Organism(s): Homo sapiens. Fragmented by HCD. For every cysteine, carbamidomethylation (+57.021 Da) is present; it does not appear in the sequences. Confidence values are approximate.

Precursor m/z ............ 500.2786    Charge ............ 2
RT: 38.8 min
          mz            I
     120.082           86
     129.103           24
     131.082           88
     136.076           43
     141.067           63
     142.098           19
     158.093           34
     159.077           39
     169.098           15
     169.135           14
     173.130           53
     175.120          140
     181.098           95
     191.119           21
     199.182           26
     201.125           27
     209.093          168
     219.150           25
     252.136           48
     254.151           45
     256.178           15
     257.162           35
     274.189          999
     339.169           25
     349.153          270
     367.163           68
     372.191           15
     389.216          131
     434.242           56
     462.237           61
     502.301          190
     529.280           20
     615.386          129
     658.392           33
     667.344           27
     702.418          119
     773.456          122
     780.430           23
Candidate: Q[+0.9840]PASLLDVR (confidence 99%)
Mass error: +3.0 ppm
Explained intensity: 72%
Order not fixed by the main ion series: Q1-P2
Peak identities: 131.082: internal AS-CO | 141.067: internal AS-H2O | 158.093: y1-NH3+ | 159.077: internal AS | 169.098: internal PA | 173.130: internal SL-CO | 175.120: y1+ | 201.125: internal SL | 209.093: b2-H2O+ | 256.178: y2-H2O+ | 257.162: y2-NH3+ | 274.189: y2+ | 367.163: b4-H2O+ | 372.191: y3-NH3+ | 389.216: y3+ | 502.301: y4+ | 615.386: y5+ | 702.418: y6+ | 773.456: y7+